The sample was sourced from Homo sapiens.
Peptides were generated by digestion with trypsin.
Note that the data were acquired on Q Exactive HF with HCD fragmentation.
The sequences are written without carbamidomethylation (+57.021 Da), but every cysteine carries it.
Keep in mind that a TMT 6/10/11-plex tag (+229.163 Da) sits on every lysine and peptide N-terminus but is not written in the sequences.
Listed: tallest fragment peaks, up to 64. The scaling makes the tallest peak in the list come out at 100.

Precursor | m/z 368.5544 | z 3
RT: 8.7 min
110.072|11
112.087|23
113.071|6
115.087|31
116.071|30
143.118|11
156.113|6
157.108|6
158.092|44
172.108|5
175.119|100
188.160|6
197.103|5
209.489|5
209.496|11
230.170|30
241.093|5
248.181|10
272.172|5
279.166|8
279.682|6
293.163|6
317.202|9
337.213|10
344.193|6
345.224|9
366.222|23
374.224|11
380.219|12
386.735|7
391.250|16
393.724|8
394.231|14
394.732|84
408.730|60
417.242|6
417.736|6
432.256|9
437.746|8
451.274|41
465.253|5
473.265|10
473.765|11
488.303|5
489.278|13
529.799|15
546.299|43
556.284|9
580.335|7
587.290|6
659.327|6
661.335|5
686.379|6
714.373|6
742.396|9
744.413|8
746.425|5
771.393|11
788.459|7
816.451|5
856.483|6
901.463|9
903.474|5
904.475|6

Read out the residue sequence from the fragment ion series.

Given a precursor m/z of 368.5544 and a charge of 3+, the neutral mass equals 1102.641 Da.

The y series is read from the C-terminus and starts from water plus a proton (19.018):
y1 175.119: +156.101 = R
y3 345.224: +170.105 = possibly A + V, or G + L/I
y4 432.256: +87.032 = S
y5 489.278: +57.022 = G
y6 546.299: +57.021 = G
How far from the last y ion to MH+? 557.35 = a stretch of undetermined residues

b series read N-terminus first; origin at a proton (1.007):
b1 317.202: +316.195 = S with the terminal +229.16
b2 374.224: +57.022 = G
b ion 816.451: +442.227 = a stretch of undetermined residues
(MH+ - H2O) less the final b ion: 269.19 = possibly L/I + R

Joining the ladders at b 374.224 and y 546.299: 184.13 = possibly A + L/I
Joining the ladders at b 816.451 and y 345.224: 57.02 = G
Joining the ladders at b 816.451 and y 175.119: 113.09 = L/I

Together the steps give SG[184.13 Da]GGSGLR, with each open stretch written as its mass. Each L may be isoleucine.

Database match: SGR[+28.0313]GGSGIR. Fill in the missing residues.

R[+28.0313] accounts for the 184.13 gap (calc. 184.132).
The whole peptide comes to 1102.641 Da, against 1102.641 measured.

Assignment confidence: 90%
Identified fragments: imm(R-NH3) at 112.09 | y1-H2O at 157.11 | y1-NH3 at 158.09 | y1 at 175.12 | whole tag at 230.17 | b3(2+) at 279.68 | b1 at 317.20 | y3 at 345.22 | b2 at 374.22 | b6(2+) at 380.22 | y8(2+) at 394.23 | b7(2+) at 408.73 | y4 at 432.26 | y5 at 489.28 | y6 at 546.30 | a7 at 788.46 | b7 at 816.45